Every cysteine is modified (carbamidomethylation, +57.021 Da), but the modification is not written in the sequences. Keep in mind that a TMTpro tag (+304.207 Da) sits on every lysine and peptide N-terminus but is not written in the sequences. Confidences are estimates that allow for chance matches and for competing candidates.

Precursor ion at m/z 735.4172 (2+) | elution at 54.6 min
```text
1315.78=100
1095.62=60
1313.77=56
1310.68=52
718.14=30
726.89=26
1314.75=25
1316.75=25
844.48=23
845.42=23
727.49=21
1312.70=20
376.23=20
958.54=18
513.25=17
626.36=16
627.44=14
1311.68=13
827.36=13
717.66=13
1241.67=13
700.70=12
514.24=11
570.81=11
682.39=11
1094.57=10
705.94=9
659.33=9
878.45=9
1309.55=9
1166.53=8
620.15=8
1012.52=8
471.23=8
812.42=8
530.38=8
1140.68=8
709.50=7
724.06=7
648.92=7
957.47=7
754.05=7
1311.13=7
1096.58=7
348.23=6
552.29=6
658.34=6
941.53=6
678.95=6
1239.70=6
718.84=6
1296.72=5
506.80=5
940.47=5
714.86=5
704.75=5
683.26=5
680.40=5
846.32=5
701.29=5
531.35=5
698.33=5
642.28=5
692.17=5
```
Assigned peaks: 530.38 -> y5; 658.34 -> y6; 844.48 -> y7; 957.47 -> y8; 1094.57 -> y9; 376.23 -> b1; 513.25 -> b2; 626.36 -> b3; 812.42 -> b4; 827.36 -> y7-NH3; 348.23 -> a1
Proposed peptide: AHIWQAQVGR, probability 0.99
Molecular formula: C60[13C]7H105N19[15N]2O16
Calculated mass: 1468.8224 Da
Precursor error: -1.7 ppm
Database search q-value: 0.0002
Protein's organism: Streptomyces formicae
Precursor neutral mass: 1468.820 Da
Order not shown by the fragments: A6-R10

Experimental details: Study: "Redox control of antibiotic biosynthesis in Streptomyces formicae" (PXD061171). The sample originates from Streptomyces formicae. Experimental condition: material: whole-cell biomass; medium: SFM agar; time: 5 days growth. The digesting enzyme was trypsin. The mass spectrometer used was Orbitrap Eclipse, with CID as the fragmentation method. Expect fragment mass errors of up to 0.5 m/z.